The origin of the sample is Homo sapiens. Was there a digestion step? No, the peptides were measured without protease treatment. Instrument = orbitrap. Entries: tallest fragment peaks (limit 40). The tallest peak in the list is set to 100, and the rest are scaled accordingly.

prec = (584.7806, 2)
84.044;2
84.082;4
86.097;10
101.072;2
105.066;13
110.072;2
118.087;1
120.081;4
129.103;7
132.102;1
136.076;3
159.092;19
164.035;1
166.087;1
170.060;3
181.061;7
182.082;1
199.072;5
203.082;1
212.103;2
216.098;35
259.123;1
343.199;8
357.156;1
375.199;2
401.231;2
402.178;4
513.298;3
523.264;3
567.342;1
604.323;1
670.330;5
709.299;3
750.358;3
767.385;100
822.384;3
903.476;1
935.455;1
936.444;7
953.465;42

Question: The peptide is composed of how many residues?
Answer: Residues: 9.

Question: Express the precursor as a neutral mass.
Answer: Multiplying (m/z − 1.00728) by 2 gives a neutral mass of 1167.547 Da.

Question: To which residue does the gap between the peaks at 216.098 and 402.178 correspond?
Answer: Between the peaks lies a gap of 186.080, matching tryptophan (W), for which the residue mass is 186.079.

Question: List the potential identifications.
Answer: SQWPFRQGY
Probability: 99%

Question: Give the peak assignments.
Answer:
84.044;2 imm(Q-NH3)
84.082;4 ?
86.097;10 ?
101.072;2 imm(Q)
105.066;13 ?
110.072;2 ?
118.087;1 ?
120.081;4 imm(F)
129.103;7 ?
132.102;1 ?
136.076;3 imm(Y)
159.092;19 imm(W)
164.035;1 ?
166.087;1 ?
170.060;3 ?
181.061;7 ?
182.082;1 y1
199.072;5 b2-NH3
203.082;1 ?
212.103;2 ?
216.098;35 b2
259.123;1 ?
343.199;8 ?
357.156;1 ?
375.199;2 ?
401.231;2 int(PFR)
402.178;4 b3
513.298;3 ?
523.264;3 y4
567.342;1 ?
604.323;1 ?
670.330;5 y5
709.299;3 ?
750.358;3 y6-NH3
767.385;100 y6
822.384;3 ?
903.476;1 ?
935.455;1 ?
936.444;7 y7-NH3
953.465;42 y7